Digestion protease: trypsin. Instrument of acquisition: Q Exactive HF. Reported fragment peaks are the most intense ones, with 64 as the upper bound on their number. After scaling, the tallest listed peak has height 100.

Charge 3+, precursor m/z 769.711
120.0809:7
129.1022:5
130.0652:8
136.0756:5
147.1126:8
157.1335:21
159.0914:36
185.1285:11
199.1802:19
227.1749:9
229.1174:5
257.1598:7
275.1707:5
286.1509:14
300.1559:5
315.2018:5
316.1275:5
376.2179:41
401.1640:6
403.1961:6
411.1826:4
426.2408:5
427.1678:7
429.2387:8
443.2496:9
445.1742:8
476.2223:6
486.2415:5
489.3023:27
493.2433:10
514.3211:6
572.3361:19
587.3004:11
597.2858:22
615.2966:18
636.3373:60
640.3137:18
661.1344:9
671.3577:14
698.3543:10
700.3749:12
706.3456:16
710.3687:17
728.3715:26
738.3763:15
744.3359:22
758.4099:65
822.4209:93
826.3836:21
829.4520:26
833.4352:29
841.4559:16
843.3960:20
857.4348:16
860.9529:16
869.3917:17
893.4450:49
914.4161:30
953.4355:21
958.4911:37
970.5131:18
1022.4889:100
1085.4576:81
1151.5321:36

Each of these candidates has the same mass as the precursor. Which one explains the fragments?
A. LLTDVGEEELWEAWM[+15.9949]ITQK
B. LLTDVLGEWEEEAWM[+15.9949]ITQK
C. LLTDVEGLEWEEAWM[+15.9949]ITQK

Result: C, LLTDVEGLEWEEAWM[+15.9949]ITQK. b and y ions matched: 12 for A, 12 for B and 15 for C.

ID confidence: very high
Peak labels: 1022.4889 [y8], 822.4209 [y6], 636.3373 [y5], 893.4450 [y7], 376.2179 [y3], 958.4911 [y8-CH4SO], 1151.5321 [y9], 159.0914 [imm(W)], 489.3023 [y4], 829.4520 [y7-CH4SO], 728.3715 [b7], 199.1802 [a2], 572.3361 [y5-CH4SO], 970.5131 [b9], 710.3687 [b7-H2O], 841.4559 [b8], 671.3577 [b6], 227.1749 [b2], 443.2496 [b4], 445.1742 [internal EWE], 147.1126 [y1], 257.1598 [y2-H2O], 403.1961 [y6-NH3(2+)], 401.1640 [internal DVEG], 300.1559 [internal EGL], 129.1022 [y1-H2O], 275.1707 [y2], 229.1174 [internal VE], 316.1275 [internal EW]